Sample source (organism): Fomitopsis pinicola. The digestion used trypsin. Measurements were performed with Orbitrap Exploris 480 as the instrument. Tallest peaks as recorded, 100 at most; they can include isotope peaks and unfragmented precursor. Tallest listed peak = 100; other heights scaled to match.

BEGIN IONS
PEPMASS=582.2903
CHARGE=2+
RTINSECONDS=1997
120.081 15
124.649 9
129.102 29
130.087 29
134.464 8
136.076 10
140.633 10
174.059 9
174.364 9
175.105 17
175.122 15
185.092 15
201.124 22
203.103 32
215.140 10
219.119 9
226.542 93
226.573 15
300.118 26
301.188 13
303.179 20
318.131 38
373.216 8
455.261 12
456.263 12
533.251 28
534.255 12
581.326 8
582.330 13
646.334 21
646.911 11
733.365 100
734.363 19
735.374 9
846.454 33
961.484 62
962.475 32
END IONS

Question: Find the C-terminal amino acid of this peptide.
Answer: R (arginine).

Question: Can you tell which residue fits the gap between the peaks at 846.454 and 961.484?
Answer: With a residue mass of 115.027, aspartate (D) matches the gap of 115.030.

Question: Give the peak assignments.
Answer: [(733.365, "y6"), (961.484, "y8"), (318.131, "b3"), (846.454, "y7"), (203.103, "b2"), (533.251, "y4"), (300.118, "b3-H2O"), (201.124, "IS internal"), (646.334, "y5"), (734.363, "y6 isotope"), (175.105, "a2"), (175.122, "y1"), (185.092, "b2-H2O"), (534.255, "y4 isotope"), (373.216, "y3")]

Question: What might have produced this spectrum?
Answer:
1. TTDISIC[Carbamidomethyl]PTR, 99%

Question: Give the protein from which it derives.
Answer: chitin deacetylase (FOMPIDRAFT_148786, S8FL90, Fomitopsis schrenkii), residues 179 to 188.

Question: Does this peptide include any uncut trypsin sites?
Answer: No missed cleavages.